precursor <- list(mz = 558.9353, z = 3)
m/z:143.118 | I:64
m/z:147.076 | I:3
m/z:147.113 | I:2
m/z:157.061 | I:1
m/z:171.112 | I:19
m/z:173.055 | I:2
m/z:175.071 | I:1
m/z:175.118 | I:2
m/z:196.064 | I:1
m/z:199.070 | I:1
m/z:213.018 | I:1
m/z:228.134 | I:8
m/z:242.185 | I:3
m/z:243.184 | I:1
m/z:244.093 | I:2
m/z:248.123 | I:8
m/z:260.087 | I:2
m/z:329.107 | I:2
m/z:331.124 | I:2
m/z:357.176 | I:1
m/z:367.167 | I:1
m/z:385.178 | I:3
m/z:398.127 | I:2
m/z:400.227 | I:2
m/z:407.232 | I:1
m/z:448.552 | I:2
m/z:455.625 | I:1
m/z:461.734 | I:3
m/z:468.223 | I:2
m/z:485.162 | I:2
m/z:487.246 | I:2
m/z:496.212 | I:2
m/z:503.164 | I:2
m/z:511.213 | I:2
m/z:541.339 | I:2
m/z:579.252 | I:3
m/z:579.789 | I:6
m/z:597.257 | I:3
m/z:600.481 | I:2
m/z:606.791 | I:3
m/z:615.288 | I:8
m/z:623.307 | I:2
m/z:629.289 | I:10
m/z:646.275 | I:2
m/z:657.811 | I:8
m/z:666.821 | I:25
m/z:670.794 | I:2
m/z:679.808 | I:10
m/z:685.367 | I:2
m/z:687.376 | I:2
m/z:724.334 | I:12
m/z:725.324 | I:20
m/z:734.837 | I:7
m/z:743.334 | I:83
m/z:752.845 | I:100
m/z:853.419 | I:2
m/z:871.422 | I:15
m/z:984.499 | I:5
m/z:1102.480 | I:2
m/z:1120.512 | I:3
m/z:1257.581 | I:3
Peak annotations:
m/z 147.076: y1 +Q
m/z 248.123: y2 +T
m/z 385.178: y3 +H
m/z 646.275: y6 +SSS
m/z 743.334: y7 +P
m/z 871.422: y8 +K
m/z 984.499: y9 +L
m/z 579.789: y11 2+ +SS
m/z 623.307: y12 2+ +S
m/z 666.821: y13 2+ +S
m/z 724.334: y14 2+ +D
m/z 752.845: y15 2+ +G
m/z 171.112: b2 +GL
m/z 228.134: b3 +G
m/z 367.167: y3-H2O
m/z 725.324: y7-H2O
m/z 853.419: y8-H2O
m/z 657.811: y13-H2O 2+
m/z 143.118: a2
m/z 157.061: internal SS-H2O
m/z 173.055: internal GD
m/z 175.071: internal SS
m/z 242.185: internal LK
m/z 260.087: internal GDS
m/z 496.212: internal PSSSH
m/z 597.257: internal PSSSHT
Leading candidate: GLGDSSSSLKPSSSHTQ (0.99)
Modifications: none
Calculated mass: 1673.7857 Da
Cleavages seen: 12 of 16
Protein match: Probable alpha,alpha-trehalose-phosphate synthase [UDP-forming] 8 (TPS8, Q0WUI9)
Precursor neutral mass: 1673.784 Da

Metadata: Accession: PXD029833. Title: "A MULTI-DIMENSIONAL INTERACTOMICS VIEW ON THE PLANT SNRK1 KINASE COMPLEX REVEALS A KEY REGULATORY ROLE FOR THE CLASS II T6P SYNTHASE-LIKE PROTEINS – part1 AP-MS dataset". Taxon: Arabidopsis thaliana. Enzymatic digestion was performed using trypsin.